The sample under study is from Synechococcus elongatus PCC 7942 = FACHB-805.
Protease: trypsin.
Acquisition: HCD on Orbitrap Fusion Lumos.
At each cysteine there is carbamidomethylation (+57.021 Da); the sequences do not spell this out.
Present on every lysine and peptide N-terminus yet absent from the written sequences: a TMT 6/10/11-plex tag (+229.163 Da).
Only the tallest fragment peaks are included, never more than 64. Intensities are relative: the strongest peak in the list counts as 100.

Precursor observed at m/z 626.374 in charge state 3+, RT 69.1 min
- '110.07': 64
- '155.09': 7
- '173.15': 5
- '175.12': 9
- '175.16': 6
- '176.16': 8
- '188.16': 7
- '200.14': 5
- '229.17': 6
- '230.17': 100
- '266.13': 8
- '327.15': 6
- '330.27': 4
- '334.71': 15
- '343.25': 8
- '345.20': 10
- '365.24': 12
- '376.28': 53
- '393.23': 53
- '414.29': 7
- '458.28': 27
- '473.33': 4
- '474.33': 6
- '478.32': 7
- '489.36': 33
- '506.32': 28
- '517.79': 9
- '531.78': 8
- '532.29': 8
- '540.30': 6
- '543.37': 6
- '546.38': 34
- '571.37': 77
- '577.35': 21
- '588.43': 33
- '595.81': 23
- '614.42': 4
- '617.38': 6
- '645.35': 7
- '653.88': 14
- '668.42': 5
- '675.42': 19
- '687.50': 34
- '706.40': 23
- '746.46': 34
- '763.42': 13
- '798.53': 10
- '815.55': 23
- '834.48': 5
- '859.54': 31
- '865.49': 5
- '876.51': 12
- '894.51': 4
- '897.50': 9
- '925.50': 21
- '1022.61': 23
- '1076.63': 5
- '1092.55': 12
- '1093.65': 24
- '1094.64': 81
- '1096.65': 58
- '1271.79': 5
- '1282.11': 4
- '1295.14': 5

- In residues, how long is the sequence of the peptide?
  12 residues in total.

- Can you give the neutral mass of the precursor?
  The value is 1876.100 Da, the product of (m/z − 1.00728) and 3.

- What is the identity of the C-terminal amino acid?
  It is lysine (K).

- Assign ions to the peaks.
  376.28: y(1) +K, 489.36: y(2) +L, 588.43: y(3) +V, 687.50: y(4) +V, 815.55: y(5) +Q, 653.88: y(9)^2+, 345.20: b(1) +D, 458.28: b(2) +L, 571.37: b(3) +L, 668.42: b(4) +P, 925.50: b(6) +PC, 531.78: b(7)^2+ +H, 595.81: b(8)^2+ +Q, 645.35: b(9)^2+ +V, 798.53: y(5)-17, 543.37: a(3), 897.50: a(6), 110.07: imm(H), 230.17: cleaved tag, 532.29: b(7)^2+ 13C

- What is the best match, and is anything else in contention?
  DLLPPCHQVVLK (confidence 99%)
Likely also present: YLAEGLK (2+), giving 506.32: b(2), 546.38: y(3), 577.35: b(3), 675.42: y(4), 706.40: b(4), 746.46: y(5), 763.42: b(5), 859.54: y(6), 876.51: b(6)